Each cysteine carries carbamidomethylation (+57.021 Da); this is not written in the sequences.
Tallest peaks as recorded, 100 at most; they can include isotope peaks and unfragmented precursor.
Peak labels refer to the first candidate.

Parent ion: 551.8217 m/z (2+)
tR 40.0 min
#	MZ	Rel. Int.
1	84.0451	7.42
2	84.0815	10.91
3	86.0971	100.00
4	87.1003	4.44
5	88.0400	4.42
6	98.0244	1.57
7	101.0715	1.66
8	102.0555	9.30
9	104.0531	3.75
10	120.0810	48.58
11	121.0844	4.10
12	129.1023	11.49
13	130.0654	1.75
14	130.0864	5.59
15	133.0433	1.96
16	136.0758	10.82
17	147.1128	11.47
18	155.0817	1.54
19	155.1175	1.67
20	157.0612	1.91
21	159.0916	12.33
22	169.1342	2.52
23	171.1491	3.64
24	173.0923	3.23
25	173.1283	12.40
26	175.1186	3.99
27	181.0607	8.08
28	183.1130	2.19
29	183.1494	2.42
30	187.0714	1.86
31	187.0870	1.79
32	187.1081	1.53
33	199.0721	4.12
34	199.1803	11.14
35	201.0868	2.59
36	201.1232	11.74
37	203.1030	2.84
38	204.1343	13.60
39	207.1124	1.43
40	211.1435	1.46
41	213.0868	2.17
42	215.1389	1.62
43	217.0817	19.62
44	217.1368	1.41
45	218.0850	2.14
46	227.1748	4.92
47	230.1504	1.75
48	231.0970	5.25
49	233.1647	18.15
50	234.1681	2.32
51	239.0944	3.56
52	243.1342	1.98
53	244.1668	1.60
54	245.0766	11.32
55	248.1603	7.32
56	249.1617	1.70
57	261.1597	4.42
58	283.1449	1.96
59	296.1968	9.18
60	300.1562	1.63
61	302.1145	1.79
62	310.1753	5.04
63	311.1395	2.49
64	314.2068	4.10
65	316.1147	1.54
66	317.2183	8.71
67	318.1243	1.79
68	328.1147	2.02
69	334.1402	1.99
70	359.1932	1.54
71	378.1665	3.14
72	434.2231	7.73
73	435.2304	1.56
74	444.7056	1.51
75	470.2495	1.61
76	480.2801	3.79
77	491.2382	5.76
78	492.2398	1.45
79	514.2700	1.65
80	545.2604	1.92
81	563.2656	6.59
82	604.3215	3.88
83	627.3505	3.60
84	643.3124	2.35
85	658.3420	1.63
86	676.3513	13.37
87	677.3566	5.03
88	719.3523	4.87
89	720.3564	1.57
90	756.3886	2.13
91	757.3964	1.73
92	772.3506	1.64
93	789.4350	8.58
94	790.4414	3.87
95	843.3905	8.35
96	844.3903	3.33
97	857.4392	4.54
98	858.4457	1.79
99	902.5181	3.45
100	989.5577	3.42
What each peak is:
- y1 +K, 147.1128
- y2 +T, 248.1603
- y4 +GE, 434.2231
- y5 +E, 563.2656
- y6 +I, 676.3513
- y7 +I, 789.4350
- y8 +I, 902.5181
- y9 +S, 989.5577
- b2 +LS, 201.1232
- b3 +I, 314.2068
- y1-H2O, 129.1023
- y1-NH3, 130.0864
- y2-H2O, 230.1504
- y3-H2O, 359.1932
- y5-H2O, 545.2604
- y6-H2O, 658.3420
- b2-H2O, 183.1130
- b3-H2O, 296.1968
- a2, 173.1283
- internal IEG, 300.1562
- internal EGE, 316.1147
- imm E-H2O, 84.0451
- imm K-NH3, 84.0815
- imm L/I, 86.0971
- imm E, 102.0555
- imm L/I isotope, 87.1003
- y2 isotope, 249.1617
- y4 isotope, 435.2304
- y6 isotope, 677.3566
- y7 isotope, 790.4414
Hits:
* LSIIIEGETK (prob. 99%)
Error: +0.6 ppm
Explained intensity: 45%
Cleavages seen: 8 of 9
Neutral mass: 1101.629 Da
Order not fixed by the main ion series: G7-E8
Probable co-eluting peptide: DETEFYLGK, charge 2, m/z 551.26; its peaks: y2 204.1343, b2 245.0766, y3 317.2183, y4 480.2801, y5 627.3505, y6 756.3886, y7 857.4392

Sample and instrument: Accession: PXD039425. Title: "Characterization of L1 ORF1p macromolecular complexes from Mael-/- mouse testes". Organism of origin: Mus musculus. The sample: strain: C57BL/6; material: testis extract; genotype: Mael knockout; time: 3 months of age; treatment: anti-ORF1p immunoprecipitation; rnase treatment: RNase A, T1 and I. Cleaved with trypsin. Run on Q Exactive, fragmented with HCD.